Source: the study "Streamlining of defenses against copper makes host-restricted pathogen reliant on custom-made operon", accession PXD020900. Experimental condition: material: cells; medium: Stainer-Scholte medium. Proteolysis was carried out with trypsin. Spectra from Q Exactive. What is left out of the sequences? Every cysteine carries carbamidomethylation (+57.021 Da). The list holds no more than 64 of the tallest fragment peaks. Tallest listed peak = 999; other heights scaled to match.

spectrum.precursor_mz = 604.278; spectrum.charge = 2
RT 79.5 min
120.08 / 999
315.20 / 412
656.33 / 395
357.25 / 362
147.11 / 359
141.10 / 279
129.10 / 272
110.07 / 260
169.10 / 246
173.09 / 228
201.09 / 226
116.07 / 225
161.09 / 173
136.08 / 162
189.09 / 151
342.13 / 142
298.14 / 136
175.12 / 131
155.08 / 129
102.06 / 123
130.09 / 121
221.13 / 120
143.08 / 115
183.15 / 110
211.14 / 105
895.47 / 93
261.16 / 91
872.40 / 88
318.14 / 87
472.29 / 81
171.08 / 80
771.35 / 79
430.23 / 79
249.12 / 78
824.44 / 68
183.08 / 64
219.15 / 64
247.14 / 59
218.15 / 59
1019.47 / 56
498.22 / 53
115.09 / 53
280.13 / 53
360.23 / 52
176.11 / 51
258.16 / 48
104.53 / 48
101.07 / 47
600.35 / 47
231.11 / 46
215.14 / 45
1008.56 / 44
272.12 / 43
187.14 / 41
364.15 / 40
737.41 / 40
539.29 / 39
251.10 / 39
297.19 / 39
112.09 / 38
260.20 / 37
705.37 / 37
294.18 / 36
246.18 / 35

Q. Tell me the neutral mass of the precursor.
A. 1206.541 Da, found by subtracting 1.00728 from the m/z and multiplying the difference by 2.

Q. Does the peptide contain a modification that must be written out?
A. No, none to report.

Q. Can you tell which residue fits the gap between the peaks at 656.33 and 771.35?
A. Observed difference: 115.02. Matching residue: aspartate (D). Residue mass: 115.03.

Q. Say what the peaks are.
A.
- y1 +K, 147.11
- y2 +A, 218.15
- y3 +P, 315.20
- y4 +D, 430.23
- y6 +PE, 656.33
- y7 +D, 771.35
- y8 +T, 872.40
- y9 +F, 1019.47
- b2 +ST, 189.09
- y1-H2O, 129.10
- y1-NH3, 130.09
- y3-H2O, 297.19
- b2-H2O, 171.08
- b3-H2O, 318.14
- a2, 161.09
- internal-DPE, 342.13
- internal-FTD, 364.15
- immonium E, 102.06
- immonium F, 120.08

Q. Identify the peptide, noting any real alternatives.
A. STFTDPEDPAK (confident, 99%)